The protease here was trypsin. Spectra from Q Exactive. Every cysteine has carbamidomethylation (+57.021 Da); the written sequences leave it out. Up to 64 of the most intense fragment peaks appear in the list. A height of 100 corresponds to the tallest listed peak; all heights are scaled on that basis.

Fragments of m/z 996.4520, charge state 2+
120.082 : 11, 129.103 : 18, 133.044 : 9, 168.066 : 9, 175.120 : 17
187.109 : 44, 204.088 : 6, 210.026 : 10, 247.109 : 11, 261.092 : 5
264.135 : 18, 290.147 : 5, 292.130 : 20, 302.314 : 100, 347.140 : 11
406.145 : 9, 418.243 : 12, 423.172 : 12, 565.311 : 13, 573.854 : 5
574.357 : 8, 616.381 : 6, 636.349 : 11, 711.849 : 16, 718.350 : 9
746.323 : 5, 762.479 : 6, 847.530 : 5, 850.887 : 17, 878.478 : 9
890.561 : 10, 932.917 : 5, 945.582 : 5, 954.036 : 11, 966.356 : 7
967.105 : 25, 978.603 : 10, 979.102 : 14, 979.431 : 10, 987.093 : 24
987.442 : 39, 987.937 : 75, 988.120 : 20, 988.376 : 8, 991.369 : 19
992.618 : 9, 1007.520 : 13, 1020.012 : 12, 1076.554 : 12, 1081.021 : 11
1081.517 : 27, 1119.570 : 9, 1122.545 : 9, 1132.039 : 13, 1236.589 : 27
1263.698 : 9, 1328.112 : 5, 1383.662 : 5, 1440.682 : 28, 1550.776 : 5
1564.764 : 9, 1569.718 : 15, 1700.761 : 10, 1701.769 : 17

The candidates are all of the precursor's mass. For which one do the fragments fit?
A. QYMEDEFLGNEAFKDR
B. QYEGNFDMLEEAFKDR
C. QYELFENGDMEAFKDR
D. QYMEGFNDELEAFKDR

QYMEGFNDELEAFKDR (D). Tally of matched b and y ions: 11 for A, 9 for B, 8 for C and 16 for D.

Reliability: near certain
Peak annotations:
imm(F)	120.082
y1	175.120
int(ME)	261.092
a2	264.135
y2	290.147
b2	292.130
b3-NH3	406.145
y3	418.243
b3	423.172
y4	565.311
y5	636.349
y14++	850.887
y7	878.478
prec-H2O++	987.442
prec-NH3++	987.937
y8	1007.520
y9	1122.545
y10	1236.589
y11	1383.662
y12	1440.682
y13	1569.718
y14	1700.761
y14 13C	1701.769